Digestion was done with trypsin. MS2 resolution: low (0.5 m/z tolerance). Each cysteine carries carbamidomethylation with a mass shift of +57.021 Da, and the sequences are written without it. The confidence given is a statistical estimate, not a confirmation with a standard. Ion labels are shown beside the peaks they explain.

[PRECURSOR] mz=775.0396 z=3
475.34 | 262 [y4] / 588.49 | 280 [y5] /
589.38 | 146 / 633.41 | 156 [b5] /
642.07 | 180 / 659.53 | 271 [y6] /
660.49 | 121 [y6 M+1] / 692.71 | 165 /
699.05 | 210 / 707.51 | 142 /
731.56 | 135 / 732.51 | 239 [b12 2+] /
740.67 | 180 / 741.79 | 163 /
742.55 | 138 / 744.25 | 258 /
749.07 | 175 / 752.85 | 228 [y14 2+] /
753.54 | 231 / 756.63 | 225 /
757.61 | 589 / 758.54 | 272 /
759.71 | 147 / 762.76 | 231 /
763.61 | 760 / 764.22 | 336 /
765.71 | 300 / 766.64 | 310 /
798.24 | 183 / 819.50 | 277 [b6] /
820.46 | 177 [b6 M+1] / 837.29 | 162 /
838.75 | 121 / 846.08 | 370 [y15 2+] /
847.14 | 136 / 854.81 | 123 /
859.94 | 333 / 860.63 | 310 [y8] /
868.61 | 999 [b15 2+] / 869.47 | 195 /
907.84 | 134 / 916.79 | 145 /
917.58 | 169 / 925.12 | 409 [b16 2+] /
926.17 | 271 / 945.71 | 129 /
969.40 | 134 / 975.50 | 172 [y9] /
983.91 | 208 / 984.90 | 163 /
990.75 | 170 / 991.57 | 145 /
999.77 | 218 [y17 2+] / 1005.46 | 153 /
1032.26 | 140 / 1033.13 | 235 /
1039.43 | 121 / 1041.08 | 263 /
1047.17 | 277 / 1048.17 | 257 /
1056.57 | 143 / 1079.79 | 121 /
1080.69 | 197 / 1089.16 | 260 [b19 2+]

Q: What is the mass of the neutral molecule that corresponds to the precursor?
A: 2322.097 Da, found by subtracting 1.00728 from the m/z and multiplying the difference by 3.

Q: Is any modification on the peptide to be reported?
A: Modifications to report: none.

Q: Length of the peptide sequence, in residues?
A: Its length is 20 residues.

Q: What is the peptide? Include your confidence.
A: LVLFCWGEDNNDSNAINTLK
Reliability: very high, 99%